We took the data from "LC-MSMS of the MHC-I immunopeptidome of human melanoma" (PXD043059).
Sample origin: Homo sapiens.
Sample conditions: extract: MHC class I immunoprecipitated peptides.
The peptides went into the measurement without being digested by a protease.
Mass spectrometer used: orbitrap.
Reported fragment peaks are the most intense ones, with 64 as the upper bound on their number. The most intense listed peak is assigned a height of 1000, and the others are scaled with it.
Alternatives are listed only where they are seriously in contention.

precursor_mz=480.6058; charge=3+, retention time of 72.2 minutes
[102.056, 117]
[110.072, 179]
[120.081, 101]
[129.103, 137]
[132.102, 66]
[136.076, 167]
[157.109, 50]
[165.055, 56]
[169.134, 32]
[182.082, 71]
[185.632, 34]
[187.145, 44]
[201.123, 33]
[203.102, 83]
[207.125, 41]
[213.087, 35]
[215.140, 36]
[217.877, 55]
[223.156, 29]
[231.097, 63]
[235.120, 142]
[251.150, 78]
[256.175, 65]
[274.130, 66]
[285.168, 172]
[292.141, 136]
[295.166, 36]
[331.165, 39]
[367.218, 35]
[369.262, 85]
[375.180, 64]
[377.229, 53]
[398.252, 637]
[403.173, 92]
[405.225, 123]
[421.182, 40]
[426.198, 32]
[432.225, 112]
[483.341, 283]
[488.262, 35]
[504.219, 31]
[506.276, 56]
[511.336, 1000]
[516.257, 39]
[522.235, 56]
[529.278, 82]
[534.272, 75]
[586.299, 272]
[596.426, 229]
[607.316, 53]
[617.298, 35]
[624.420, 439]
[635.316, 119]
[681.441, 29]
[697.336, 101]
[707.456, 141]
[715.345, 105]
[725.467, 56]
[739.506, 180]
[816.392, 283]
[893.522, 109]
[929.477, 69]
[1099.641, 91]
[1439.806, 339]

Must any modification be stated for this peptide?
No.

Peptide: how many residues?
12 residues in total.

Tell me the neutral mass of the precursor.
Result 1438.796 Da; calc: (m/z − 1.00728) × 3.

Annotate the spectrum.
- 182.082: y1
- 295.166: y2
- 432.225: y3
- 529.278: y4
- 586.299: y5
- 715.345: y6
- 816.392: y7
- 929.477: y8
- 285.168: b2
- 398.252: b3
- 511.336: b4
- 256.175: b4++
- 624.420: b5
- 725.467: b6
- 697.336: y6-H2O
- 707.456: b6-H2O
- 893.522: b8-H2O
- 483.341: a4
- 596.426: a5
- 1439.806: precursor
- 187.145: LT-CO internal
- 203.102: TE-CO internal
- 207.125: PH-CO internal
- 213.087: TE-H2O internal
- 215.140: LT internal
- 223.156: HL-CO internal
- 231.097: TE internal
- 235.120: PH internal
- 251.150: HL internal
- 292.141: GPH internal
- 405.225: GPHL internal
- 421.182: EGPH internal
- 102.056: immonium E
- 110.072: immonium H
- 136.076: immonium Y

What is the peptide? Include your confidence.
RQLLLTEGPHLY
Confidence in the match: 99%

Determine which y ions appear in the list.
y1, y2, y3, y4, y5, y6, y7 and y8.

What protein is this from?
3-phosphoinositide-dependent protein kinase 1 (PDPK1, O15530), residues 474 to 485.